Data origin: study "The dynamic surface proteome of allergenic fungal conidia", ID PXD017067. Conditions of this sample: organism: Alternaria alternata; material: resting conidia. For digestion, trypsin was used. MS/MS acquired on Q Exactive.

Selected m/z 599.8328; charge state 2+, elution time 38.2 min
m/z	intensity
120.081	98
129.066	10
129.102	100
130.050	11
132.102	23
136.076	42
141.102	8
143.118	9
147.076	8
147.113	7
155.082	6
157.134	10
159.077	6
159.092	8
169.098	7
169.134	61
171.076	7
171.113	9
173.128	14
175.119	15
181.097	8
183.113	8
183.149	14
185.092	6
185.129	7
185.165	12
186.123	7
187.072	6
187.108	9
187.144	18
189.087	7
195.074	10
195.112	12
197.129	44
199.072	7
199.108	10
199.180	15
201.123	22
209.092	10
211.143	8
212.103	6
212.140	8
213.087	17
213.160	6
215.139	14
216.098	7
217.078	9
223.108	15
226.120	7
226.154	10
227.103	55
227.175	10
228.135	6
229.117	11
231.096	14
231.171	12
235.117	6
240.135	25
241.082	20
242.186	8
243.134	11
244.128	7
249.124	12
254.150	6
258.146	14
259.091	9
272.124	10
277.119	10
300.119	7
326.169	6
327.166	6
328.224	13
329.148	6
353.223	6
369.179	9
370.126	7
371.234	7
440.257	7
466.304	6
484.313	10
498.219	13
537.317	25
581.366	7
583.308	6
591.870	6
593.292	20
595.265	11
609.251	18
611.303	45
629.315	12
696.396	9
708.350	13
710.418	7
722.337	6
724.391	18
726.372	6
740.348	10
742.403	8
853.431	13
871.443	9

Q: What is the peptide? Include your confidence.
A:
#1 EEEKLIEPVL	99%

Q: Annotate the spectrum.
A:
132.102: y1
231.171: y2
328.224: y3
259.091: b2
629.315: b5
742.403: b6
871.443: b7
213.160: y2-H2O
241.082: b2-H2O
370.126: b3-H2O
498.219: b4-H2O
611.303: b5-H2O
724.391: b6-H2O
853.431: b7-H2O
231.096: a2

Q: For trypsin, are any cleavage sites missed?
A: 1 missed: after K4.

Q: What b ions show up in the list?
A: b2, b5, b6 and b7.

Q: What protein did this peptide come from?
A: geranylgeranyl diphosphate synthase (AA0117_g9093, A0A4Q4N8L2, Alternaria alternata), residues 212 to 221 (not unique: other genes encoding it, 1).